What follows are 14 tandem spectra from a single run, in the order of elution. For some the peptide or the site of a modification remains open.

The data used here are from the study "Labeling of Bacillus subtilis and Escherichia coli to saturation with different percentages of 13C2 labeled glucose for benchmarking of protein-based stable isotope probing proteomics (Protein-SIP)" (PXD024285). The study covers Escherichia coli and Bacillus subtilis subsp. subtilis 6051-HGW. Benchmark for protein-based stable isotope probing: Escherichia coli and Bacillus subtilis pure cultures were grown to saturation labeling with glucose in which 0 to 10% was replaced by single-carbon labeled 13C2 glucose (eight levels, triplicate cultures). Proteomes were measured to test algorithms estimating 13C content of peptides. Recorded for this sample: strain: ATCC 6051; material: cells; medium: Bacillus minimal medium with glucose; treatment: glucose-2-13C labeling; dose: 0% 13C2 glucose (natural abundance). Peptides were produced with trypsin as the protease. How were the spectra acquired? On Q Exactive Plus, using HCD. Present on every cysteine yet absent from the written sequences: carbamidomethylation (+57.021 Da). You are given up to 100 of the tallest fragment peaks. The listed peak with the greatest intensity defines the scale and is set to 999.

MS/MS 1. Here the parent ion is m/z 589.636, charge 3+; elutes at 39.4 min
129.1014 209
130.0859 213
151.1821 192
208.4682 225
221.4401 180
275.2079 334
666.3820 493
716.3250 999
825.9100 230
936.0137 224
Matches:
1. VEDRDTVGTQYVEKK, low
Annotation: 129.10 = y1-H2O, 130.09 = y1-NH3, 275.21 = y2, 666.38 = y5, 716.33 = b6, 825.91 = y14-NH3(2+)

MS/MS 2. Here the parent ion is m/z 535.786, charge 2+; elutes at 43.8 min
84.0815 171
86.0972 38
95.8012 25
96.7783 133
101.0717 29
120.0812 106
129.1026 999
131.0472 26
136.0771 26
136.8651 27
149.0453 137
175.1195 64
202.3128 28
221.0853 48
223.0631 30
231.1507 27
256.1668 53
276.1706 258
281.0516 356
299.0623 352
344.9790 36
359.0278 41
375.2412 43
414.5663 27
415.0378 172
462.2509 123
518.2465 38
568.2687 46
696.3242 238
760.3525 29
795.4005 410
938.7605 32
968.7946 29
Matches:
1. FKVQEYTR, very high
Chemical formula: C49H75N13O14 | Taxon: Bacillus subtilis
Annotation: 84.08 = imm K-NH3, 101.07 = imm Q, 120.08 = imm F, 136.08 = imm Y, 175.12 = y1, 276.17 = b2, 375.24 = b3, 462.25 = y7(2+), 568.27 = y4, 696.32 = y5, 795.40 = b6

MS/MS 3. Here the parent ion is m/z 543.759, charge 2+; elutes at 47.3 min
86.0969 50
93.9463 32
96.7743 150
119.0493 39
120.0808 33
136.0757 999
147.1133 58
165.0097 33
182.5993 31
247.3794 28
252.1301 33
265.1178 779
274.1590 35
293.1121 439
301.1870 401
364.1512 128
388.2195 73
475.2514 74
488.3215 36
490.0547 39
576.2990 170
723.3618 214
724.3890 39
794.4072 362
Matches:
1. YEAFTSSPGK, very high
Chemical formula: C49H71N11O17 | Taxon: Bacillus subtilis
Annotation: 120.08 = imm F, 136.08 = imm Y, 147.11 = y1, 265.12 = a2, 293.11 = b2, 301.19 = y3, 364.15 = b3, 388.22 = y4, 475.25 = y5, 576.30 = y6, 723.36 = y7, 794.41 = y8

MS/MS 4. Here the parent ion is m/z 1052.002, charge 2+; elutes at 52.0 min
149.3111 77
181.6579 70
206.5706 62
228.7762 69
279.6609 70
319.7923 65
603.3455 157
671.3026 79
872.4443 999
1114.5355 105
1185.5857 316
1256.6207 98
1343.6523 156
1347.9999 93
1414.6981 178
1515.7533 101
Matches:
1. ESLNSGTASAANQPGDGGTGALK, high
Chemical formula: C84H139N27O36 | Taxon: Bacillus subtilis
Annotation: 603.35 = y7, 671.30 = b7-H2O, 872.44 = y10, 1114.54 = y12, 1185.59 = y13, 1256.62 = y14, 1343.65 = y15, 1414.70 = y16, 1515.75 = y17

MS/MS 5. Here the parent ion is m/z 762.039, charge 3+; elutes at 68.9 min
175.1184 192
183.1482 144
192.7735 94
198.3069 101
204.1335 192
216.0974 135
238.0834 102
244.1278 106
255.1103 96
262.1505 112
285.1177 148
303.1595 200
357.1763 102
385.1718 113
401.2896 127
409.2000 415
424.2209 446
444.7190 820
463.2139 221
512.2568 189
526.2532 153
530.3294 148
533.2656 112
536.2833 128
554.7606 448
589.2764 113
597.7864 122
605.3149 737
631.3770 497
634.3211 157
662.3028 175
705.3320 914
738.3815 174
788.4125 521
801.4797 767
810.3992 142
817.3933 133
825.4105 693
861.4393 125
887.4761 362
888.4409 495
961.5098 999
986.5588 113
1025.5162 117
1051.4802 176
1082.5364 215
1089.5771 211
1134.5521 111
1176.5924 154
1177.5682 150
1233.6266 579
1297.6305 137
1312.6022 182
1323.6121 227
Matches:
1. HVRPDPDAYGSQCGLTEILR, high
Chemical formula: C97H154N30O32S | Taxon: Bacillus subtilis
Annotation: 175.12 = y1, 216.10 = SQ internal, 303.16 = b5(2+), 401.29 = y3, 409.20 = b7(2+), 444.72 = b8(2+), 526.25 = b9(2+), 530.33 = y4, 536.28 = y9-H2O(2+), 554.76 = b10(2+), 589.28 = b11-H2O(2+), 605.31 = b5, 631.38 = y5, 662.30 = b12(2+), 801.48 = y7, 817.39 = b7, 888.44 = b8, 961.51 = y8, 1051.48 = b9, 1089.58 = y9, 1176.59 = y10, 1233.63 = y11, 1323.61 = b12

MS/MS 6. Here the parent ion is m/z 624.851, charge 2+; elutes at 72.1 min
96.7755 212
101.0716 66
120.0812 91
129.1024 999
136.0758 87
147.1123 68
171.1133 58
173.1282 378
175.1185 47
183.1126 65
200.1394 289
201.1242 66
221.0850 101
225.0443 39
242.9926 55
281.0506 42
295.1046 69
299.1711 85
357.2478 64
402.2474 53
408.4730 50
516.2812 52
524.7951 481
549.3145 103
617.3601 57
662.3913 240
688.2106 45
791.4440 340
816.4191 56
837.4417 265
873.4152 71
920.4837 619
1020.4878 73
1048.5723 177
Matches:
1. SLKEELFNLR, very high
Chemical formula: C56H93N15O17 | Taxon: Bacillus subtilis
Annotation: 120.08 = imm F, 173.13 = a2, 175.12 = y1, 183.11 = b2-H2O, 201.12 = b2, 402.25 = y3, 516.28 = y8-NH3(2+), 524.80 = y8(2+), 549.31 = y4, 662.39 = y5, 791.44 = y6, 920.48 = y7, 1048.57 = y8

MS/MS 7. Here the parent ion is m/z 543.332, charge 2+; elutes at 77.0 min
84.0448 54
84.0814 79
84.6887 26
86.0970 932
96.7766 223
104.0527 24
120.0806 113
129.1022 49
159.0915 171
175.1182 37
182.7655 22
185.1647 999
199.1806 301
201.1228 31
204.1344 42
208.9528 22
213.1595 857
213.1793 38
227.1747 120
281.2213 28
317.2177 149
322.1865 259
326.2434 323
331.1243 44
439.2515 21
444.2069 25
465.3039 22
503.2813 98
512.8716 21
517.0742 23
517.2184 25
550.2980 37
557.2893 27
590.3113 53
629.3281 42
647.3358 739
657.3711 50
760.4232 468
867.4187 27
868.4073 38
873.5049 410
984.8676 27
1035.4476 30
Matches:
1. VLLLGSGELGK, very high
Chemical formula: C49H88N12O15 | Taxon: Bacillus subtilis
Annotation: 84.04 = imm E-H2O, 84.08 = imm K-NH3, 86.10 = imm L/I, 129.10 = y1-H2O, 185.16 = a2, 199.18 = LL-CO internal, 204.13 = y2, 213.16 = b2, 227.17 = LL internal, 317.22 = y3, 326.24 = b3, 331.12 = GSGE internal, 503.28 = y5, 590.31 = y6, 629.33 = y7-H2O, 647.34 = y7, 760.42 = y8, 873.50 = y9

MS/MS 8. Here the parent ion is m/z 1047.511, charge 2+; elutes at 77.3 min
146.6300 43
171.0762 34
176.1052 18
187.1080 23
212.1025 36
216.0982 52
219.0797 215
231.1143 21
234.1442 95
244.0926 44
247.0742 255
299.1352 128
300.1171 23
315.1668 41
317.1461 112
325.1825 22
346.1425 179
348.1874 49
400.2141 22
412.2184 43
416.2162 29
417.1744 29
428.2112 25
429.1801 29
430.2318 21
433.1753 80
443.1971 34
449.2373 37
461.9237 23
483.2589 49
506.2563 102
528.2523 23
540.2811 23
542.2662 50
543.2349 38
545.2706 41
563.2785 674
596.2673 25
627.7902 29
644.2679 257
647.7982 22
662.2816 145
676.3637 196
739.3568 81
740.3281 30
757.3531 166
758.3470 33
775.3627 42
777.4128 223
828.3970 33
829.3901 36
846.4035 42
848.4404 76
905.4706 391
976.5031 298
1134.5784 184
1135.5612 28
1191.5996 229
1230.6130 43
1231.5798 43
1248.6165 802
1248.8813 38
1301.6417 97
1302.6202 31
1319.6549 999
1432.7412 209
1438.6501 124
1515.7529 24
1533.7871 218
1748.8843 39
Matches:
1. DMVSQTIAGGSAAGATIGGTNSK, very high
Chemical formula: C84H144N26O34S | Taxon: Bacillus subtilis
Annotation: 187.11 = VS internal, 216.10 = SQ internal, 219.08 = a2, 231.11 = MV internal, 234.14 = y2, 247.07 = b2, 299.14 = SQT-H2O internal, 315.17 = VSQ internal, 317.15 = SQT internal, 346.14 = b3, 348.19 = y3, 416.22 = VSQT internal, 430.23 = SQTI internal, 433.18 = b4, 449.24 = y4, 506.26 = y5, 545.27 = y6-H2O, 563.28 = y6, 644.27 = b6-H2O, 662.28 = b6, 676.36 = y7, 757.35 = b7-H2O, 758.35 = b7-NH3, 775.36 = b7, 777.41 = y8, 828.40 = b8-H2O, 846.40 = b8, 848.44 = y9, 905.47 = y10, 976.50 = y11, 1134.58 = y13, 1191.60 = y14, 1230.61 = y15-H2O, 1231.58 = y15-NH3, 1248.62 = y15, 1301.64 = y16-H2O, 1302.62 = y16-NH3, 1319.65 = y16, 1432.74 = y17, 1533.79 = y18, 1748.88 = y20

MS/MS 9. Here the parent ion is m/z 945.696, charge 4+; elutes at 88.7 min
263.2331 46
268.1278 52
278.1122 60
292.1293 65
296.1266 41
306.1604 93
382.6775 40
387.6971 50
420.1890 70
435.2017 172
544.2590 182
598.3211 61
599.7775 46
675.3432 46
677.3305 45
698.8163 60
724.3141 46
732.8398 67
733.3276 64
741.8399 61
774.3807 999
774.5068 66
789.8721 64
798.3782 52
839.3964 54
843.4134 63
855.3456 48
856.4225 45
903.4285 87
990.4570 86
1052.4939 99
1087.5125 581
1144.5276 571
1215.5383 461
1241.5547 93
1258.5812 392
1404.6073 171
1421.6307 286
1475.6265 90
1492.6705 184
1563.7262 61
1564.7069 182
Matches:
1. AMTNLASHSTSNPTSIAQYGAIAAYNGPSEPLEEMR, high
Chemical formula: C160H251N45O57S2 | Taxon: Bacillus subtilis
Annotation: 278.11 = YN internal, 292.13 = QY internal, 306.16 = y2, 387.70 = y6(2+), 420.19 = AQYG internal, 435.20 = y3, 544.26 = y9(2+), 598.32 = PTSIAQ internal, 677.33 = y5, 698.82 = b14-NH3(2+), 741.84 = b15-H2O(2+), 774.38 = y6, 798.38 = b16-H2O(2+), 903.43 = y7, 990.46 = y8, 1052.49 = b21(2+), 1087.51 = y9, 1144.53 = y10, 1215.54 = b12, 1241.55 = y11-NH3, 1258.58 = y11, 1404.61 = y12-NH3, 1421.63 = y12, 1475.63 = y13-NH3, 1492.67 = y13, 1563.73 = y14

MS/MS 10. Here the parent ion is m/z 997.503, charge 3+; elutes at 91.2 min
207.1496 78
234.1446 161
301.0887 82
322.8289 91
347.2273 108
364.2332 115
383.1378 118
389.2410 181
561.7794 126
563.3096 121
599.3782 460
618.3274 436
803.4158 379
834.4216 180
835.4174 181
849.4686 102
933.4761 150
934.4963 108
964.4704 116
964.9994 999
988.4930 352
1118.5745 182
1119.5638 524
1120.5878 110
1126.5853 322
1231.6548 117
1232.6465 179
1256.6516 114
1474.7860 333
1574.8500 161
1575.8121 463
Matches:
1. LIHSSSRPDELIEQMQNYSYPILEK, high
Chemical formula: C132H208N34O43S | Taxon: Bacillus subtilis
Annotation: 364.23 = b3, 389.24 = y3, 561.78 = b10(2+), 599.38 = y5, 618.33 = b11(2+), 803.42 = b14(2+), 849.47 = y7, 1126.59 = y9

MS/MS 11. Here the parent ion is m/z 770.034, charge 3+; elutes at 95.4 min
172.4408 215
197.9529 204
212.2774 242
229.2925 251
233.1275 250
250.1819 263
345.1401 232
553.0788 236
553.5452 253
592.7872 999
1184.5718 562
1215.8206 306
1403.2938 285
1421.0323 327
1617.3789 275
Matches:
1. VDSAAYPGYSIPPYYDSMIAK, low
Annotation: 345.14 = DSAA internal, 592.79 = y10(2+), 1184.57 = y10

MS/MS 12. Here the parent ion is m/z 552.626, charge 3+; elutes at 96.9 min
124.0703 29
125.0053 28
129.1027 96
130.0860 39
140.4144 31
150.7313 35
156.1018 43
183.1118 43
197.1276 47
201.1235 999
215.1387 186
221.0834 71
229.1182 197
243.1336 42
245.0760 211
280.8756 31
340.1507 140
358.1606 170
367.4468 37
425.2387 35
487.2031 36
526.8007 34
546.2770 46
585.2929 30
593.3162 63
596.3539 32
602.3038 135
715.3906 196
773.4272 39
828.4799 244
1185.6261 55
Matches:
1. DIEIDELIINHGFK, high
Chemical formula: C75H118N18O24 | Taxon: Bacillus subtilis
Annotation: 129.10 = y1-H2O, 130.09 = y1-NH3, 201.12 = a2, 215.14 = IE-CO internal, 229.12 = b2, 243.13 = IE internal, 245.08 = DE internal, 340.15 = b3-H2O, 358.16 = b3, 487.20 = EIDE internal, 526.80 = y9-H2O(2+), 593.32 = y10(2+), 602.30 = y5, 715.39 = y6, 828.48 = y7, 1185.63 = y10

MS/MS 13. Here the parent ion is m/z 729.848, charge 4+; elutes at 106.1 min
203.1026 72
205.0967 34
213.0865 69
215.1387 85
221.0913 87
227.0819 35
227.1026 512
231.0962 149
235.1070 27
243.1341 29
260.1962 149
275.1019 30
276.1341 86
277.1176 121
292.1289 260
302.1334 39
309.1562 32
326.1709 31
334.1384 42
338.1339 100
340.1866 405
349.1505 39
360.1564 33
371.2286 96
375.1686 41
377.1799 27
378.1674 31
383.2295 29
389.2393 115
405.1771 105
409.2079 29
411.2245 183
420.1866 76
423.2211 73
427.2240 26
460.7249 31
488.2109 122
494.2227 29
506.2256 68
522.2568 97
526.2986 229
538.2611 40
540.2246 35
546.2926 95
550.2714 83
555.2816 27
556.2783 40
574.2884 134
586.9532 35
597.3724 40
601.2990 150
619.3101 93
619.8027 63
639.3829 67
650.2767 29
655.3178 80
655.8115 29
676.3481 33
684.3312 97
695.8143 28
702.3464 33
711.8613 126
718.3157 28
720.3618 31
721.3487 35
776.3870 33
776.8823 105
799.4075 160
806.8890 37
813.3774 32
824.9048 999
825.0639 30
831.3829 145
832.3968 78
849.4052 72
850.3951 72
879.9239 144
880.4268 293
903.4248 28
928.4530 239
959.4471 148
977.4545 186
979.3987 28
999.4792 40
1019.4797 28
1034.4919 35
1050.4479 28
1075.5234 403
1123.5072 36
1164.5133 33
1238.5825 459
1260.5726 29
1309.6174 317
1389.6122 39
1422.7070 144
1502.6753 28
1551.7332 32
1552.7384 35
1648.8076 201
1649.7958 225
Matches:
1. AGFETLTEAGYQPELAYFECLHELK, very high
Chemical formula: C133H194N30O42S | Taxon: Bacillus subtilis
Annotation: 203.10 = ET-CO internal, 205.10 = GF internal, 213.09 = ET-H2O internal, 215.14 = TL internal, 221.09 = GY internal, 227.10 = PE internal, 231.10 = ET internal, 235.11 = AY internal, 243.13 = EL internal, 260.20 = y2, 276.13 = b3, 277.12 = FE internal, 292.13 = YQ internal, 302.13 = TEA internal, 334.14 = GFE internal, 340.19 = PEL internal, 349.15 = GYQ internal, 360.16 = FET-H2O internal, 371.23 = y3-H2O, 377.18 = a4, 378.17 = FET internal, 389.24 = y3, 405.18 = b4, 411.22 = PELA internal, 420.19 = AGYQ internal, 488.21 = b5-H2O, 506.23 = b5, 526.30 = y4, 538.26 = y8(2+), 540.22 = ECLH internal, 550.27 = y13(3+), 574.29 = PELAY internal, 601.30 = b6-H2O, 619.31 = b6, 619.80 = y9(2+), 639.38 = y5, 655.32 = y10(2+), 702.35 = b7-H2O, 711.86 = y11(2+), 720.36 = b7, 776.39 = y12(2+), 799.41 = y6, 824.90 = y13(2+), 831.38 = b8-H2O, 849.41 = b8, 879.92 = y14-H2O(2+), 880.43 = y14-NH3(2+), 928.45 = y7, 959.45 = b10-H2O, 977.45 = b10, 1034.49 = y17(2+), 1075.52 = y8, 1238.58 = y9, 1309.62 = y10, 1422.71 = y11, 1551.73 = y12, 1552.74 = y12+i, 1648.81 = y13

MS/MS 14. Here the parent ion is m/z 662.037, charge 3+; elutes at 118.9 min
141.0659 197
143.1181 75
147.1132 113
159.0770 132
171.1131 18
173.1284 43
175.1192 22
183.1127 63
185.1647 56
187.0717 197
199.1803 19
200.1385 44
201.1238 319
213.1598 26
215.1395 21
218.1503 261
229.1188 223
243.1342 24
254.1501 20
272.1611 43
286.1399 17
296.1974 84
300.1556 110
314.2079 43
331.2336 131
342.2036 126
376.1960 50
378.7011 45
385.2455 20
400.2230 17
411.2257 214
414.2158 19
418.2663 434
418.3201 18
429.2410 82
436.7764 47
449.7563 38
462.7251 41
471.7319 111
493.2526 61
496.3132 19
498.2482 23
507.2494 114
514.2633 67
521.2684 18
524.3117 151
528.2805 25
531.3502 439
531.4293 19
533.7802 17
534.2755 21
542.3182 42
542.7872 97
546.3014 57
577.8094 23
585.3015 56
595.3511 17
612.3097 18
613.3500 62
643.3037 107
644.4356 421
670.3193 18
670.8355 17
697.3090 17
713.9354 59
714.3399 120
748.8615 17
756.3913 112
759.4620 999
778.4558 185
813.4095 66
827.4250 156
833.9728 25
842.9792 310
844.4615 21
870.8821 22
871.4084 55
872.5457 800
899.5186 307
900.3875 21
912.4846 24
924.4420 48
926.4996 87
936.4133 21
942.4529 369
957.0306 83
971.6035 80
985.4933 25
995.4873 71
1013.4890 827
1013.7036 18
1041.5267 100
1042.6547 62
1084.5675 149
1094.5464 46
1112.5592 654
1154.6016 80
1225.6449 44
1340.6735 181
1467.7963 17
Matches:
1. ADLEERLDAVLDILSIAK, low
2. ADLEERLDAVLDIISIAK, low
The I/L forms fit the peaks equally well.
Annotation, assuming the first: 143.12 = AV-CO internal, 147.11 = y1, 159.08 = a2, 171.11 = AV internal, 185.16 = VL-CO internal, 187.07 = b2, 200.14 = y2-H2O, 201.12 = y2-NH3, 213.16 = VL internal, 215.14 = LE-CO internal, 218.15 = y2, 229.12 = DL internal, 243.13 = LE internal, 272.16 = a3, 286.14 = DAV internal, 300.16 = b3, 314.21 = y3-NH3, 331.23 = y3, 342.20 = LDI internal, 385.25 = LSIA internal, 414.22 = b7(2+), 418.27 = y4, 436.78 = y8(2+), 462.73 = b8-H2O(2+), 471.73 = b8(2+), 498.25 = b9-H2O(2+), 507.25 = b9(2+), 514.26 = ERLD internal, 528.28 = LEER internal, 531.35 = y5, 644.44 = y6, 670.84 = b12(2+), 697.31 = b6-NH3, 713.94 = y13(2+), 714.34 = b6, 759.46 = y7, 778.46 = y14(2+), 827.43 = b7, 833.97 = y15-H2O(2+), 842.98 = y15(2+), 872.55 = y8, 899.52 = y16(2+), 924.44 = b8-H2O, 942.45 = b8, 957.03 = y17(2+), 985.49 = a9, 995.49 = b9-H2O, 1013.49 = b9, 1042.65 = y10, 1084.57 = a10, 1094.55 = b10-H2O, 1112.56 = b10, 1225.64 = b11, 1340.67 = b12